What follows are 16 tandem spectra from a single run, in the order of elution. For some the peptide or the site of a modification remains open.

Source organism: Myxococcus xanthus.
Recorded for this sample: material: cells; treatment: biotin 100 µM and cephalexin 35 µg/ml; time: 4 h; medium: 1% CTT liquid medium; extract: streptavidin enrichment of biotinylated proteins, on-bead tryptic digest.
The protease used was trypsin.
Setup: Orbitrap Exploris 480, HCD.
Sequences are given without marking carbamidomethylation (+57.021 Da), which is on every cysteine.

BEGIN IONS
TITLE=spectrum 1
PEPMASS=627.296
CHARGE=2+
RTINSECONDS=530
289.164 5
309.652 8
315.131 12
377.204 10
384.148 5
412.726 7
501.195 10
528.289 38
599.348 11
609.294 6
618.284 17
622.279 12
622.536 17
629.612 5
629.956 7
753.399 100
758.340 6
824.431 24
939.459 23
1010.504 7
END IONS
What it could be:
- DGAADAPQPAAGGR: 0.90
PTMs: none; Chemical formula: C50H80N18O20; Explained intensity: 77%; Bond coverage: 6 of 13; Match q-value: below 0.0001; Order not fixed by the main ion series: D1-A3, P7-Q8, P9-A11, G12-R14
Peak labels:
mz,ion
753.399,y8
528.289,y6
824.431,y9
939.459,y10
618.284,p-H2O²⁺
315.131,b4
501.195,b6
377.204,y8²⁺
1010.504,y11
412.726,y9²⁺
289.164,y3

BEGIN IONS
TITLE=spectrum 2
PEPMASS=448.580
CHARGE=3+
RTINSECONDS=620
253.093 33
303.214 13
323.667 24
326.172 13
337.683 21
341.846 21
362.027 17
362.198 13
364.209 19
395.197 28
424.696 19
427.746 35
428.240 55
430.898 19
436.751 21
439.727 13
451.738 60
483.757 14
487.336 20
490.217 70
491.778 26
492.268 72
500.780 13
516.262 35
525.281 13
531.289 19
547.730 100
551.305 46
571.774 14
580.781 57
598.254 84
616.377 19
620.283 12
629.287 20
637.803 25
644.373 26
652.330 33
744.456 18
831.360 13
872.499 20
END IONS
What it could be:
- ELTQQQEALKR: 0.99
PTMs: none; Chemical formula: C56H98N18O20; Explained intensity: 31%; Bond coverage: 6 of 10; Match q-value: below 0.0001; Order not fixed by the main ion series: E1-L2, A8-L9, K10-R11
Peak labels:
mz,ion
492.268,y8-NH3²⁺
428.240,y7-NH3²⁺
551.305,y9²⁺
427.746,y7-H2O²⁺
491.778,y8-H2O²⁺
436.751,y7²⁺
872.499,y7
487.336,y4
616.377,y5
364.209,y6-NH3²⁺
326.172,b3-H2O
303.214,y2
500.780,y8²⁺

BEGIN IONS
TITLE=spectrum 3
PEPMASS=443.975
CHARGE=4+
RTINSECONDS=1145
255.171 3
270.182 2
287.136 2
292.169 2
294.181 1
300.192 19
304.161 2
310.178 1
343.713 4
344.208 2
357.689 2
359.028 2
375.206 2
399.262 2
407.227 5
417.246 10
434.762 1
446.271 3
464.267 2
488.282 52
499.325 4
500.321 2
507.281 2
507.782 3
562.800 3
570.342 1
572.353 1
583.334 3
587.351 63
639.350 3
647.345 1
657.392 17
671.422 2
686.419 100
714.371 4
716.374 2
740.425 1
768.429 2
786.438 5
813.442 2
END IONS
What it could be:
- RHDEVSEEATLVPYK: 0.60
Peak labels:
mz,ion
407.227,y3
310.178,y2
Probably co-isolated: SIVVAIER (2+), giving b3 300.192, y2 304.161, b4 399.262, y3 417.246, y4 488.282, y5 587.351, y6 686.419

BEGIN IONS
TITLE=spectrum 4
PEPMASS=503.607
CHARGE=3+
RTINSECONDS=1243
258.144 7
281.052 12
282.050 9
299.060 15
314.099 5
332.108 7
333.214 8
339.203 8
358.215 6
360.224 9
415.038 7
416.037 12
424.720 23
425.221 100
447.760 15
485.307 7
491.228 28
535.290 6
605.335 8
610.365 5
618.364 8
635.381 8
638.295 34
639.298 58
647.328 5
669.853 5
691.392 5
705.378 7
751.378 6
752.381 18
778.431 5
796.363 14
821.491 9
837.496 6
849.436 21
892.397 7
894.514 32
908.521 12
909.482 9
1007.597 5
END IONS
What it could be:
- VAESDIGGGLHLGVGK: 0.99
PTMs: none; Chemical formula: C65H109N19O22; Explained intensity: 16%; Bond coverage: 8 of 15; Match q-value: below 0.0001; Order not fixed by the main ion series: S4-D5, G8-L10, H11-L12, G13-K16
Peak labels:
mz,ion
894.514,y10
447.760,y10²⁺
360.224,y4
605.335,y13²⁺
705.378,y15²⁺
837.496,y9
1007.597,y11
669.853,y14²⁺
610.365,y6

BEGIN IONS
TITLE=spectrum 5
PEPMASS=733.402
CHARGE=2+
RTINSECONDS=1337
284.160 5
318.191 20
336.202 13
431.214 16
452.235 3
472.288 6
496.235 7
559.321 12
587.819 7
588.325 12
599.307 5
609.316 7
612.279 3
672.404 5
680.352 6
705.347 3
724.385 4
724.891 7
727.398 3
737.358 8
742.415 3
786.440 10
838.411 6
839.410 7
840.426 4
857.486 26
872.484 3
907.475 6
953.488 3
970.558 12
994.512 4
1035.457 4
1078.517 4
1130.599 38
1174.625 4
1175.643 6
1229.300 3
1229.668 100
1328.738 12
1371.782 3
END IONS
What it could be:
- HVVCIANLSPTVR: 0.99
PTMs: only the fixed ones; Chemical formula: C63H108N20O18S; Explained intensity: 71%; Bond coverage: 9 of 12; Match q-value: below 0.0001; Order not fixed by the main ion series: P10-R13
Peak labels:
mz,ion
1229.668,y11
1130.599,y10
857.486,y8
318.191,b3-H2O
336.202,b3
559.321,y5
1328.738,y12
970.558,y9
786.440,y7
724.891,p-NH3²⁺
609.316,b5
496.235,b4
472.288,y4
680.352,b6
907.475,b8
672.404,y6
994.512,b9

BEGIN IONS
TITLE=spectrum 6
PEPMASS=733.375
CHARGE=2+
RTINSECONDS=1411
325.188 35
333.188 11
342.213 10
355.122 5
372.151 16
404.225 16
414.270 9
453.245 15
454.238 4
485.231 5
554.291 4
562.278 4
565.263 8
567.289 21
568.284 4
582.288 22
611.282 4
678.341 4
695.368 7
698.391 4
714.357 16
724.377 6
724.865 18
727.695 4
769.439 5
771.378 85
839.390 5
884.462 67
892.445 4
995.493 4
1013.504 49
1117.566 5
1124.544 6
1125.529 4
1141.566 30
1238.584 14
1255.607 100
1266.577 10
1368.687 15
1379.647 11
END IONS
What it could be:
- PINQELGFYATGR: 0.99
PTMs: none; Chemical formula: C66H100N18O20; Explained intensity: 86%; Bond coverage: 10 of 12; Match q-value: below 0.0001; Order not fixed by the main ion series: T11-R13
Peak labels:
mz,ion
1255.607,y11
771.378,y7
884.462,y8
1013.504,y9
325.188,b3
1141.566,y10
582.288,b5
567.289,y5
724.865,p-NH3²⁺
372.151,internal-NQE
714.357,y6
404.225,y4
1368.687,y12
453.245,b4
1238.584,y11-NH3
333.188,y3
565.263,b5-NH3
695.368,b6
1124.544,y10-NH3
724.377,p-H2O²⁺
554.291,a5
995.493,y9-H2O
678.341,b6-NH3
562.278,y10-H2O²⁺

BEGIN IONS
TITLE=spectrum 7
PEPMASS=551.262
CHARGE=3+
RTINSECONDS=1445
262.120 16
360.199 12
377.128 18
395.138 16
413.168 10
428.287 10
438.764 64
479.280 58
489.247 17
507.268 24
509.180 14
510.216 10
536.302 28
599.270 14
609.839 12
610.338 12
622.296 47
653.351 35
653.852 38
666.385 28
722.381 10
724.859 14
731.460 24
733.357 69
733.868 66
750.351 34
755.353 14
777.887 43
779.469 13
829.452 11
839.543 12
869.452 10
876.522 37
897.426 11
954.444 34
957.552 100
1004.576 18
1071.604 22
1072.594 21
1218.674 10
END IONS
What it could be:
- ESVDPAVGFQDFQGR: 0.99
PTMs: none; Chemical formula: C72H106N20O25; Explained intensity: 20%; Bond coverage: 7 of 14; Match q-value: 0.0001; Order not fixed by the main ion series: E1-A6, Q13-R15
Peak labels:
mz,ion
622.296,y5
954.444,y8
750.351,y6
507.268,y4
599.270,b6
755.353,b8
360.199,y3
897.426,y7
510.216,b5-H2O
413.168,b4-H2O

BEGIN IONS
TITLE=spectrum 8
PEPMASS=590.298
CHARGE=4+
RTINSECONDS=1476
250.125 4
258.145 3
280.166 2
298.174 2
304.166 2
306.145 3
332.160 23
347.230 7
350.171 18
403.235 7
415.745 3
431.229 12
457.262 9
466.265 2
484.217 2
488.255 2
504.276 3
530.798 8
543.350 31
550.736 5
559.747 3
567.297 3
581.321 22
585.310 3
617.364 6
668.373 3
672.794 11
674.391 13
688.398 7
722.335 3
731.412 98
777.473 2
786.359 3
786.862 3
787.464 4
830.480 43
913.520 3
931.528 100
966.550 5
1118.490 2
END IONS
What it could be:
- FRTHESDTGSPEVQVALLSER: 0.90
PTMs: none; Chemical formula: C100H160N30O36; Explained intensity: 11%; Bond coverage: 8 of 20; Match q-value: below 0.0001; Order not fixed by the main ion series: F1-S10, P11-E12, L18-S19, E20-R21
Peak labels:
mz,ion
672.794,b12²⁺
688.398,y6
617.364,y5
550.736,b10-H2O²⁺
787.464,y7
786.862,b14²⁺ iso1
504.276,y4
786.359,b14²⁺
722.335,b13²⁺
559.747,b10²⁺
304.166,y2
1118.490,b10
Probably co-isolated: TFTVGMPVTVK (2+), giving y3 347.230, b3 350.171, y5 543.350, y6 674.391, y7 731.412, y8 830.480, y9 931.528

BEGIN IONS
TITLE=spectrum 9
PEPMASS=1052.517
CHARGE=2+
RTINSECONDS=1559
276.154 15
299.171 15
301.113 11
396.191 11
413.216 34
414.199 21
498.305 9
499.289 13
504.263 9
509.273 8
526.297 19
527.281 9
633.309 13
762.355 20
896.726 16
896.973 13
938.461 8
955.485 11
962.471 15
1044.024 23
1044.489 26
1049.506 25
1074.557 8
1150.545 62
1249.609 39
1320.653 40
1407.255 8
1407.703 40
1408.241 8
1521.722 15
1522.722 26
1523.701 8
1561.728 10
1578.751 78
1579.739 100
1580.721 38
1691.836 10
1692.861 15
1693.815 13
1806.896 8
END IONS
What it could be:
- INANIGNSAVTSSIEEEVEK: 0.90
PTMs: none; Chemical formula: C87H146N24O36; Explained intensity: 61%; Bond coverage: 14 of 19; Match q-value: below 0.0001; Order not fixed by the main ion series: I1-A3, S13-I14, E17-V18, E19-K20
Peak labels:
mz,ion
1578.751,y15
1150.545,y10
1407.703,y13
1320.653,y12
1249.609,y11
413.216,b4
1522.722,y14 iso1
1049.506,y9
1044.024,p-NH3²⁺
762.355,y6
526.297,b5
299.171,b3
962.471,y8
1521.722,y14
276.154,y2
633.309,y5
396.191,b4-NH3
1691.836,y16
1561.728,y15-NH3
504.263,y4
498.305,a5
509.273,b5-NH3

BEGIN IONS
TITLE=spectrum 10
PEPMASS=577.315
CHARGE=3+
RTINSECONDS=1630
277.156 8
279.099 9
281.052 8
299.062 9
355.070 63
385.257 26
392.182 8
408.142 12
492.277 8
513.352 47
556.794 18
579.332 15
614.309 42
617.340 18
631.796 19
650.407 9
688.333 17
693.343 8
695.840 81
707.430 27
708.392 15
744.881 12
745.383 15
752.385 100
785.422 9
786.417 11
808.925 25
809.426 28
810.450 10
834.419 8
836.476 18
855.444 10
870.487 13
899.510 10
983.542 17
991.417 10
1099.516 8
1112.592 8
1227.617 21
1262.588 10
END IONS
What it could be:
- ILLYDEFEGHPLRK: 0.99
PTMs: none; Chemical formula: C81H124N20O22; Explained intensity: 60%; Bond coverage: 10 of 13; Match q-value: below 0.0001; Order not fixed by the main ion series: P11-K14
Peak labels:
mz,ion
752.385,y12²⁺
695.840,y11²⁺
513.352,y4
614.309,y10²⁺
809.426,y13²⁺ iso1
707.430,y6
808.925,y13²⁺
1227.617,y10
836.476,y7
556.794,y9²⁺
983.542,y8
408.142,internal-YDE
279.099,internal-YD
650.407,y5
277.156,internal-LY
1112.592,y9
492.277,y8²⁺
392.182,internal-LYD

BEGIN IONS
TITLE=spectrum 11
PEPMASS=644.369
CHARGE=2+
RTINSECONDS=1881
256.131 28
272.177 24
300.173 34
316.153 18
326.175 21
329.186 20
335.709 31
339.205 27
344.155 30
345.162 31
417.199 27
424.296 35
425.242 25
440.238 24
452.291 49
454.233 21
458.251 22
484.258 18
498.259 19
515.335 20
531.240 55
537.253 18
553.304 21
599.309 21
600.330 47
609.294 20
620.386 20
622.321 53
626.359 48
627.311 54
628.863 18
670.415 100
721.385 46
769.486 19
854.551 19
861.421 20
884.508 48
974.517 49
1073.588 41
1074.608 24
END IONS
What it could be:
- AGPLLPAPADAVVP: 0.90
PTMs: none; Chemical formula: C60H98N14O17; Explained intensity: 24%; Bond coverage: 5 of 13; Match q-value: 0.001; Order not fixed by the main ion series: A1-L4, P6-A7, P8-A11, V13-P14
Peak labels:
mz,ion
452.291,b5
974.517,b11
721.385,y8-H2O
1073.588,b12
424.296,a5
339.205,b4
553.304,y6-H2O
454.233,internal-PADAV
620.386,b7

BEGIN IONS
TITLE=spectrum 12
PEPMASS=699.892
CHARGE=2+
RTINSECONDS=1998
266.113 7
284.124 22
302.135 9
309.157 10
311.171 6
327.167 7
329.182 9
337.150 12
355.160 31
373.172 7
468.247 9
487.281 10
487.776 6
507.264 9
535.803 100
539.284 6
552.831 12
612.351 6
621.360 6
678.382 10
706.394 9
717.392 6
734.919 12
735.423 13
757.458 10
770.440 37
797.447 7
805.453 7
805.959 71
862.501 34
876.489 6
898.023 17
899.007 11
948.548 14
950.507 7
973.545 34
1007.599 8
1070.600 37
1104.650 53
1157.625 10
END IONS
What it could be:
- AGISPPAVAEFLAR: 0.90
PTMs: none; Chemical formula: C64H103N17O18; Explained intensity: 34%; Bond coverage: 6 of 13; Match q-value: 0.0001; Order not fixed by the main ion series: A1-I3, A9-R14
Peak labels:
mz,ion
535.803,y10²⁺
1070.600,y10
973.545,y9
487.281,y9²⁺
1157.625,y11
468.247,internal-PAVAE
329.182,b4
706.394,y6
805.453,y7
876.489,y8
311.171,b4-H2O
Probably co-isolated: EATALAALNHPHIIQIIDR (3+), giving b3 302.135, b4 373.172, y6 757.458, y8 1007.599, y9 1104.650

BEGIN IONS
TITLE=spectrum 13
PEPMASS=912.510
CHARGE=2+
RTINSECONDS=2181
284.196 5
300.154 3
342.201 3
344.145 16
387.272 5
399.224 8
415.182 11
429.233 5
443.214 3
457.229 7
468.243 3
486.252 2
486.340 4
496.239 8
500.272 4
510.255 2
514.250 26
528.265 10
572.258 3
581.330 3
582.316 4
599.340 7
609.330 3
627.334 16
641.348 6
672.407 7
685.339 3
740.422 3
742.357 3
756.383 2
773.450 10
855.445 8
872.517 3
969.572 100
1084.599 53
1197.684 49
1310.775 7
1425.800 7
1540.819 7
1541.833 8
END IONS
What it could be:
- VALDDILDPVTGEVLVR: 0.99
PTMs: none; Chemical formula: C81H138N20O27; Explained intensity: 89%; Bond coverage: 11 of 16; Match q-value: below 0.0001; Order not fixed by the main ion series: V1-L3, G12-E13, L15-R17
Peak labels:
mz,ion
969.572,y9
1084.599,y10
1197.684,y11
514.250,b5
627.334,b6
344.145,internal-LDD
415.182,internal-ALDD
773.450,y7
855.445,b8
399.224,b4
1541.833,y14 iso1
496.239,b5-H2O
1425.800,y13
599.340,y11²⁺
672.407,y6
457.229,internal-LDDI
1310.775,y12
1540.819,y14
284.196,b3
387.272,y3
486.340,y4
342.201,internal-DIL
740.422,b7
609.330,b6-H2O
300.154,internal-ALD
872.517,y8
486.252,a5

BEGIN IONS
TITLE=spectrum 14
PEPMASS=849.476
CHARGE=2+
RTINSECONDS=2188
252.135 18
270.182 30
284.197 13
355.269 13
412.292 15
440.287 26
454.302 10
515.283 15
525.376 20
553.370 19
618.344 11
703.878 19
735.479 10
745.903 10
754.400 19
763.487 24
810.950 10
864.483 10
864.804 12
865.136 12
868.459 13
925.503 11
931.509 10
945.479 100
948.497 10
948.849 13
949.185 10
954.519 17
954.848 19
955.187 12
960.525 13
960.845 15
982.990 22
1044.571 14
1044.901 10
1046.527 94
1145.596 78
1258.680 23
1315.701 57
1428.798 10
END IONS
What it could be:
- VGILGLVTPGVTTWER: 0.90
PTMs: none; Chemical formula: C78H128N20O22; Explained intensity: 57%; Bond coverage: 6 of 15; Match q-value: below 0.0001; Order not fixed by the main ion series: V1-I3, P9-R16
Peak labels:
mz,ion
945.479,y8
1046.527,y9
1145.596,y10
1315.701,y12
270.182,b3
440.287,b5
1258.680,y11
525.376,a6
553.370,b6
412.292,a5
284.197,internal-GIL
735.479,b8-H2O
1428.798,y13

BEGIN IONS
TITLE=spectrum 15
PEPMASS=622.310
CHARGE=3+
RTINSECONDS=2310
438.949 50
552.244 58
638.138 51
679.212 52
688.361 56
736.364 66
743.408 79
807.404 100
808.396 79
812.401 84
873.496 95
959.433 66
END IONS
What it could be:
- APANLTEDFVAALTEM[Oxidation]R: 0.90
PTMs: oxidation on M16; Chemical formula: C80H129N21O28S; Explained intensity: 44%; Bond coverage: 4 of 16; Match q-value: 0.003; Order not fixed by the main ion series: A1-F9, A12-L13, T14-R17
Peak labels:
mz,ion
807.404,y7
743.408,y7-CH4SO
736.364,y6
959.433,b9
552.244,y4

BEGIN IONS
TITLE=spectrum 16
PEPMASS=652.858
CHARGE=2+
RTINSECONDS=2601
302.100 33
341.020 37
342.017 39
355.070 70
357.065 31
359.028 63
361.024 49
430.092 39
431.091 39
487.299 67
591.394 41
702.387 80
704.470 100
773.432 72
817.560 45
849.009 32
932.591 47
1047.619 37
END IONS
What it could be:
- ADADDLIAFLLK: 0.90
PTMs: none; Chemical formula: C60H97N13O19; Explained intensity: 33%; Bond coverage: 5 of 11; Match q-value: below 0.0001; Order not fixed by the main ion series: A1-A3, A8-K12
Peak labels:
mz,ion
704.470,y6
932.591,y8
817.560,y7
591.394,y5
1047.619,y9
302.100,internal-DAD